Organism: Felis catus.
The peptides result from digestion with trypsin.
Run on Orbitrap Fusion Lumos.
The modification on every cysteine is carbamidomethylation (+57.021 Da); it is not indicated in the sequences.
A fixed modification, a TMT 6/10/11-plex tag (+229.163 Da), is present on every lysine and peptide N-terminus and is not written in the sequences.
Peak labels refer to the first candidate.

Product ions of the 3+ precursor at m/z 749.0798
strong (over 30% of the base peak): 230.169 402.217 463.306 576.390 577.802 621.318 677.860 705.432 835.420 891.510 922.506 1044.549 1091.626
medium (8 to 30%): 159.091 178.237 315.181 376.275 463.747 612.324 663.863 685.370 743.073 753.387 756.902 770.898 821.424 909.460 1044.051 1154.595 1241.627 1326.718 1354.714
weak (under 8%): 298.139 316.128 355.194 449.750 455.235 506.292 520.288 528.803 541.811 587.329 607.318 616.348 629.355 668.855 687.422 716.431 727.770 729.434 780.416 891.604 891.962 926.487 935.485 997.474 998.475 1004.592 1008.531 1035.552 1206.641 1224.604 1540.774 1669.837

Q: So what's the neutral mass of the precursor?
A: It comes to 2244.218 Da, via (m/z − 1.00728) × 3.

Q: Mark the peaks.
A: y1 (376.28), y2 (463.31), y3 (576.39), y4 (705.43), y5 (891.51), y6 (1004.59), y7 (1091.63), y14²⁺ (922.51), b2 (402.22), b4 (629.36), b4²⁺ (315.18), b7 (926.49), b7²⁺ (463.75), b8²⁺ (520.29), b9 (1154.60), b9²⁺ (577.80), b10 (1241.63), b10²⁺ (621.32), b11 (1354.71), b11²⁺ (677.86), b12²⁺ (770.90), b13 (1669.84), b13²⁺ (835.42), b14²⁺ (891.96), b15²⁺ (935.49), y4-H2O (687.42), b4-NH3 (612.32), b5-NH3²⁺ (355.19), b6-NH3 (780.42), b7-NH3 (909.46), b7-NH3²⁺ (455.24), b10-NH3 (1224.60), b11-H2O²⁺ (668.86), a11 (1326.72), parent-H2O³⁺ (743.07), int PAE (298.14), int WE (316.13), immonium W (159.09), tag ion (230.17)

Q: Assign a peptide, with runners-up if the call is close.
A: GDARPAEIDSLWEISK (99%)

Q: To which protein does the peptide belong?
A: NADH dehydrogenase [ubiquinone] flavoprotein 1, mitochondrial (NDUFV1, A0ABI7YUI9), residues 402 to 417.